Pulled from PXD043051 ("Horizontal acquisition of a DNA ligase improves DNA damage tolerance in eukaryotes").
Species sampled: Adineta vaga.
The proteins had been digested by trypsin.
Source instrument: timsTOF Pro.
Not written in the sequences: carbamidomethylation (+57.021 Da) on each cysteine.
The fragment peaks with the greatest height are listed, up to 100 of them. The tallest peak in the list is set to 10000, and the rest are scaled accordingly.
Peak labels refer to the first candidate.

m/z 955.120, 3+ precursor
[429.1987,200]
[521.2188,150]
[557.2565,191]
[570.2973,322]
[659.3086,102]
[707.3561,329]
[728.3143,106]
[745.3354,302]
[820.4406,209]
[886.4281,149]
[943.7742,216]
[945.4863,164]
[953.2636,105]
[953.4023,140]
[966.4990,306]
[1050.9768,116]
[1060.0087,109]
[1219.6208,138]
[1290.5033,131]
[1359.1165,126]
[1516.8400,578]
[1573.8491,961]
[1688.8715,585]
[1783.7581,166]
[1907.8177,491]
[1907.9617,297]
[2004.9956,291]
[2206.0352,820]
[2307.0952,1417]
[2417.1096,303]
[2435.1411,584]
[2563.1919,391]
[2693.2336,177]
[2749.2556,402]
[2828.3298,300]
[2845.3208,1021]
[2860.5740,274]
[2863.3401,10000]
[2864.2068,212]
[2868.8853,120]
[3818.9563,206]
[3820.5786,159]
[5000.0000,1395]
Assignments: 2863.3401 (p), 2307.0952 (y22), 1573.8491 (y15), 2206.0352 (y21), 1688.8715 (y16), 2435.1411 (y23), 1516.8400 (y14), 707.3561 (y7), 570.2973 (y6), 2417.1096 (y23-18), 745.3354 (b7), 820.4406 (y8), 429.1987 (b4), 557.2565 (b5), 2693.2336 (y25), 1783.7581 (b17), 1290.5033 (b12), 1359.1165 (b26^2), 1060.0087 (y20^2), 728.3143 (b7-17)
Possible peptides:
* IGEEQTSDDAEDGPPELLFIHGGHTAK	0.99
Modifications: none
Chemical formula: C123H187N33O46
Calculated monoisotopic mass: 2862.3308 Da
Bond coverage: 13 of 26
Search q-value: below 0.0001
Neutral mass: 2862.338 Da
Order taken from the database: I1-G2, D8-E11, P14-L17, L18-F19, G22-A26